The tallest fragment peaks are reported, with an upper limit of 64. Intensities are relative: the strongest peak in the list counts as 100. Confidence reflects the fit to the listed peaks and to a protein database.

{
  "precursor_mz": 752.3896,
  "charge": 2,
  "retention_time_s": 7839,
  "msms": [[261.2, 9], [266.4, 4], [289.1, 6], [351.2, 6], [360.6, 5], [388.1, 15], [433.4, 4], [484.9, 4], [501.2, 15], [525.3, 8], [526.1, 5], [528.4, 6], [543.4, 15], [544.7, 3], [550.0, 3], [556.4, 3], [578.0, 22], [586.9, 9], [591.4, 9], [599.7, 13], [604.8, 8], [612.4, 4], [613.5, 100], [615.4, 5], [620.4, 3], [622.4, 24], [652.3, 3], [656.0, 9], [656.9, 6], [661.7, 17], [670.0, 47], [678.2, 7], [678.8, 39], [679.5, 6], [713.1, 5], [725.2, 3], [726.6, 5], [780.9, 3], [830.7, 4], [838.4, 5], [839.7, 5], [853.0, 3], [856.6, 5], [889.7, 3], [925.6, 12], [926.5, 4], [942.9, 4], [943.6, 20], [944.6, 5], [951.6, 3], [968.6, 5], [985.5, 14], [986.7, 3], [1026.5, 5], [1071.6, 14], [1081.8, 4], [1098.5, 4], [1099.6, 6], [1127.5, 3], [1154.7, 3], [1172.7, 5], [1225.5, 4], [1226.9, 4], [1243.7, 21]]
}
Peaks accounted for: y2 +LE (261.2) | y4 +TA (433.4) | b2 +(ac)-MD (289.1) | b3 +V (388.1) | b4 +L (501.2) | b5 +N (615.4) | b8 +KSI (943.6) | b9 +Q (1071.6) | b10 +T (1172.7) | b10^2 (586.9) | b11 +A (1243.7) | b11^2 (622.4) | b12^2 +L (678.8) | y5-18 (543.4) | y9-18 (985.5) | y10-17 (1099.6) | b8-18 (925.6) | b10-18 (1154.7) | b11-18 (1225.5) | b11-18^2 (613.5) | b12-18^2 (670.0) | b8 isotope (944.6)
Peptide call: (ac)-MDVLNKSIQTALE, 0.99
Mods: acetylation on the N-terminus | Explained intensity: 62% | Protein match: Uncharacterized protein C18B11.06 (SPAC18B11.06, Q09713) | Residues: 1-13 | Taxon: Schizosaccharomyces pombe

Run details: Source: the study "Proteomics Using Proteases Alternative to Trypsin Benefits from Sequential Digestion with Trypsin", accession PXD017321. The sample derives from Schizosaccharomyces pombe OY26. Conditions of this sample: strain: oy26; material: whole cell lysate; extract: in-gel digest with GluC. The proteins had been digested by Glu-C. Fragmentation: CID; instrument: LTQ Orbitrap Elite. MS2 resolution: low (0.5 m/z tolerance).